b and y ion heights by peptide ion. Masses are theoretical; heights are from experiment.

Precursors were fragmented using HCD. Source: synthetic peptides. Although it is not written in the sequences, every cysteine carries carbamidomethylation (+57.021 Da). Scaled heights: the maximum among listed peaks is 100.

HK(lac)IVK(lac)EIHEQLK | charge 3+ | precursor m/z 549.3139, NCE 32
147.113=93 [y(1)];
259.153=2 [y(4)++];
260.197=23 [y(2)];
275.671=5 [b(4)++];
327.682=37 [y(5)++];
338.182=100 [b(2)];
375.729=15 [b(5)++];
384.224=20 [y(6)++];
388.255=13 [y(3)];
440.250=4 [b(6)++];
451.266=22 [b(3)];
517.298=46 [y(4)];
548.803=21 [y(8)++];
565.322=22 [b(8)++];
598.338=28 [y(9)++];
629.843=28 [b(9)++];
654.357=73 [y(5)];
654.880=55 [y(10)++];
693.872=67 [b(10)++];
750.414=53 [b(11)++];
754.938=25 [y(11)++];
767.441=26 [y(6)];
879.493=53 [b(6)];
896.484=27 [y(7)];
992.578=19 [b(7)];
1096.600=9 [y(8)];
1129.636=2 [b(8)];
1195.668=6 [y(9)];
1258.679=3 [b(9)];
1386.738=1 [b(10)]

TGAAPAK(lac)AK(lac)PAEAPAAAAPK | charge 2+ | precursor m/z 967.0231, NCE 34
147.113=13 [y(1)];
159.076=15 [b(2)];
230.114=55 [b(3)];
244.166=42 [y(2)];
301.151=13 [b(4)];
315.203=13 [y(3)];
386.240=13 [y(4)];
398.203=6 [b(5)];
457.277=22 [y(5)];
469.241=5 [b(6)];
497.272=3 [y(11)++];
528.314=3 [y(6)];
625.367=36 [y(7)];
669.357=13 [b(7)];
696.404=16 [y(8)];
740.394=5 [b(8)];
825.446=9 [y(9)];
896.484=5 [y(10)];
940.510=6 [b(9)];
993.536=100 [y(11)];
1193.652=21 [y(12)];
1264.690=18 [y(13)];
1464.806=3 [y(14)]

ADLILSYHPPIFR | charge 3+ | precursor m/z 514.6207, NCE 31
175.119=25 [y(1)];
187.071=21 [b(2)];
266.666=1 [y(4)++];
300.155=34 [b(3)];
315.192=11 [y(5)++];
322.187=3 [y(2)];
383.722=20 [y(6)++];
413.239=5 [b(4)];
435.271=2 [y(3)];
465.253=6 [y(7)++];
508.769=16 [y(8)++];
526.324=1 [b(5)];
532.324=10 [y(4)];
554.295=1 [b(10)++];
565.311=33 [y(9)++];
613.356=1 [b(6)];
621.853=12 [y(10)++];
629.377=100 [y(5)];
678.395=7 [y(11)++];
735.909=2 [y(12)++];
766.436=17 [y(6)];
776.419=1 [b(7)];
913.478=1 [b(8)];
929.499=4 [y(7)];
1016.531=8 [y(8)];
1129.615=4 [y(9)];
1242.699=1 [y(10)]

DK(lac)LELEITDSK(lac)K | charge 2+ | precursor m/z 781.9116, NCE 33
147.113=31 [y(1)];
316.150=100 [b(2)];
347.229=15 [y(2)];
429.234=41 [b(3)];
434.261=34 [y(3)];
549.288=19 [y(4)];
558.277=11 [b(4)];
650.336=36 [y(5)];
763.420=34 [y(6)];
892.462=37 [y(7)];
1005.546=50 [y(8)];
1134.589=60 [y(9)];
1247.673=51 [y(10)]

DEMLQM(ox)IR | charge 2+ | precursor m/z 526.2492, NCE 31
175.119=57 [y(1)];
245.077=100 [b(2)];
282.152=6 [y(4)++];
288.203=23 [y(2)];
338.694=6 [y(5)++];
376.117=14 [b(3)];
435.238=21 [y(3)];
489.201=8 [b(4)];
563.297=34 [y(4)];
676.381=50 [y(5)];
807.422=21 [y(6)];
877.379=1 [b(7)]

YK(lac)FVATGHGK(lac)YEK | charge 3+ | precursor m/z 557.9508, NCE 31
147.113=100 [y(1)];
256.131=3 [b(3)++];
348.682=6 [y(5)++];
364.187=32 [b(2)];
417.211=8 [y(6)++];
439.219=5 [y(3)];
531.764=29 [y(9)++];
581.299=18 [y(10)++];
610.324=3 [b(4)];
639.335=13 [y(4)];
654.833=66 [y(11)++];
681.361=6 [b(5)];
696.356=20 [y(5)];
754.891=34 [y(12)++];
833.415=16 [y(6)];
890.437=62 [y(7)];
991.484=15 [y(8)];
1062.521=48 [y(9)];
1161.590=9 [y(10)]

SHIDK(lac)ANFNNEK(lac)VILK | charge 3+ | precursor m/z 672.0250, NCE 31
147.113=100 [y(1)];
225.098=79 [b(2)];
260.197=55 [y(2)];
327.166=41 [b(5)++];
336.736=1 [y(5)++];
338.182=27 [b(3)];
362.685=12 [b(6)++];
373.281=42 [y(3)];
419.706=11 [b(7)++];
453.209=28 [b(4)];
472.349=25 [y(4)];
493.241=46 [b(8)++];
724.362=50 [b(6)];
771.863=7 [b(12)++];
801.508=15 [y(6)];
821.397=6 [b(13)++];
838.405=58 [b(7)];
877.939=4 [b(14)++];
915.551=57 [y(7)];
985.474=34 [b(8)];
1029.594=28 [y(8)];
1099.517=5 [b(9)];
1176.662=8 [y(9)];
1213.560=1 [b(10)];
1342.602=7 [b(11)]

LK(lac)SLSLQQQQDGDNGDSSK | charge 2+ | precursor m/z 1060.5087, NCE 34
314.207=100 [b(2)];
321.177=26 [y(3)];
401.239=62 [b(3)];
493.225=27 [y(5)];
607.268=60 [y(6)];
779.317=54 [y(8)];
894.344=64 [y(9)];
1150.461=24 [y(11)];
1278.519=23 [y(12)]

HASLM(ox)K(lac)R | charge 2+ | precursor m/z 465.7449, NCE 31
175.119=8 [y(1)];
209.103=100 [b(2)];
278.631=1 [b(5)++];
296.135=5 [b(3)];
361.697=2 [y(5)++];
375.235=2 [y(2)];
378.689=1 [b(6)++];
397.215=1 [y(6)++];
409.219=2 [b(4)];
522.270=2 [y(3)];
556.255=1 [b(5)];
635.354=6 [y(4)];
722.387=61 [y(5)];
756.371=1 [b(6)];
793.424=41 [y(6)]

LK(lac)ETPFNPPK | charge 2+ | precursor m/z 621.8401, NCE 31
147.113=14 [y(1)];
244.166=18 [y(2)];
314.207=51 [b(2)];
341.218=100 [y(3)];
350.195=3 [y(6)++];
394.713=1 [b(6)++];
443.250=21 [b(3)];
455.261=15 [y(4)];
544.298=10 [b(4)];
565.298=12 [y(9)++];
602.330=3 [y(5)];
641.350=1 [b(5)];
699.382=42 [y(6)];
788.419=3 [b(6)];
800.430=25 [y(7)];
902.462=3 [b(7)];
929.473=59 [y(8)];
1129.589=4 [y(9)]